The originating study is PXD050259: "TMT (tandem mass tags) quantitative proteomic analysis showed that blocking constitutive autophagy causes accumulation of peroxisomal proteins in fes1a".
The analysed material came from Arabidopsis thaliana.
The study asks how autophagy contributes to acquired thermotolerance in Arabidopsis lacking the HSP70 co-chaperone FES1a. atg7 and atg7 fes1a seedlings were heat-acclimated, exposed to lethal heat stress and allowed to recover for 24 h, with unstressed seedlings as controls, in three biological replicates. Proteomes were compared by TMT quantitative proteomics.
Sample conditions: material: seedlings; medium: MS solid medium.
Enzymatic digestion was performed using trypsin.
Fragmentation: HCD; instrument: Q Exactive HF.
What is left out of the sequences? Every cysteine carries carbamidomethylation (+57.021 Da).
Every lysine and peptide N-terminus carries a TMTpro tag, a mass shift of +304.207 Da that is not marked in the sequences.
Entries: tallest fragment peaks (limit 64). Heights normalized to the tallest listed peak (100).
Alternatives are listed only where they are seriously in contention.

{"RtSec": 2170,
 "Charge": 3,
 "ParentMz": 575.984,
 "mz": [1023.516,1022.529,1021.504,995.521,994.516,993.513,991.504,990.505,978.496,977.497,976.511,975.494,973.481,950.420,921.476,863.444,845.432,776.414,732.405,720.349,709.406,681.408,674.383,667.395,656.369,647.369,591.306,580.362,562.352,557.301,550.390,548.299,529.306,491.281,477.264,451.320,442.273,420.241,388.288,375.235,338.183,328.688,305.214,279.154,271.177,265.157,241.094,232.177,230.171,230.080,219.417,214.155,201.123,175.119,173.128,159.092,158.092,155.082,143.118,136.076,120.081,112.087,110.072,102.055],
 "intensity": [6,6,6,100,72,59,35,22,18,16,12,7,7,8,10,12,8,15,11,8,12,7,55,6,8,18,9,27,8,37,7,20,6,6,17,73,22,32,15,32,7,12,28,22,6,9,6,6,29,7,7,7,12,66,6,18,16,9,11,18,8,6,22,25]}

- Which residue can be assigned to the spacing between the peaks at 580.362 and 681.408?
  The residue matching the gap of 101.046 is threonine (T), residue mass 101.048.

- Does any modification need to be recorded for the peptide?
  Yes. What should be reported: oxidation on M6.

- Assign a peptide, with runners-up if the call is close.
  #1 DHVLEM(ox)TEK	0.98

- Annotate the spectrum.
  [(102.055, "immonium E"), (110.072, "immonium H"), (279.154, "b2^2"), (305.214, "whole tag"), (328.688, "b3^2"), (420.241, "b1"), (451.320, "y1"), (529.306, "a2"), (557.301, "b2"), (562.352, "y2-18"), (580.362, "y2"), (656.369, "b3"), (681.408, "y3")]
Another precursor seems to contribute: GDAVESLR (2+, m/z 575.83): y1 175.119, y3 375.235, b2 477.264, b3 548.299, b4 647.369, y6 674.383, b5 776.414, b6 863.444